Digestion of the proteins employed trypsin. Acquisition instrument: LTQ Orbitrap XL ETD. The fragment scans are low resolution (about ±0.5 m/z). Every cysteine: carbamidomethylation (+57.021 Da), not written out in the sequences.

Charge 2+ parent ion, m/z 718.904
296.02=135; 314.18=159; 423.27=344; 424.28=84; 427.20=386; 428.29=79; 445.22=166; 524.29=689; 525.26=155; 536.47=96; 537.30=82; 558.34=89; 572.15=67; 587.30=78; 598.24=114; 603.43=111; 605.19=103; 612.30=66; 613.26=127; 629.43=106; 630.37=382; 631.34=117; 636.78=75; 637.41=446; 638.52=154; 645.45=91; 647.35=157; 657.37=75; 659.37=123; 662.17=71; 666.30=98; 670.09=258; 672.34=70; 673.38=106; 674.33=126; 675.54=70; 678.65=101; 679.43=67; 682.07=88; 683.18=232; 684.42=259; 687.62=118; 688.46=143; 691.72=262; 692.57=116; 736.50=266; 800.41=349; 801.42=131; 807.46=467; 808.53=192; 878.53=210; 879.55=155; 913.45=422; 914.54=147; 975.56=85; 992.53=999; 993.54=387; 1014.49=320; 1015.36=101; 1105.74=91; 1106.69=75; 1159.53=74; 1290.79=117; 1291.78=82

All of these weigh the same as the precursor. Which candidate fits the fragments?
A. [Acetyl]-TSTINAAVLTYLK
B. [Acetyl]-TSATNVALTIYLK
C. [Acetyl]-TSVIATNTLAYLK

A fits best. Series b and y, matched ions: 16 for A, 9 for B and 5 for C.

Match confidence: almost certain
Annotated peaks: b3-H2O at 314.18, y3 at 423.27, y3 isotope at 424.28, b4-H2O at 427.20, b4-H2O isotope at 428.29, b4 at 445.22, y4 at 524.29, y4 isotope at 525.26, b6-H2O at 612.30, b6-NH3 at 613.26, b6 at 630.37, b6 isotope at 631.34, y5 at 637.41, y5 isotope at 638.52, y12++ at 647.35, a7 at 673.38, y6 at 736.50, b8 at 800.41, b8 isotope at 801.42, y7 at 807.46, y7 isotope at 808.53, y8 at 878.53, b9 at 913.45, b9 isotope at 914.54, y9-NH3 at 975.56, y9 at 992.53, y9 isotope at 993.54, b10 at 1014.49, b10 isotope at 1015.36, y10 at 1105.74, y10 isotope at 1106.69, b11-H2O at 1159.53, b12 at 1290.79, b12 isotope at 1291.78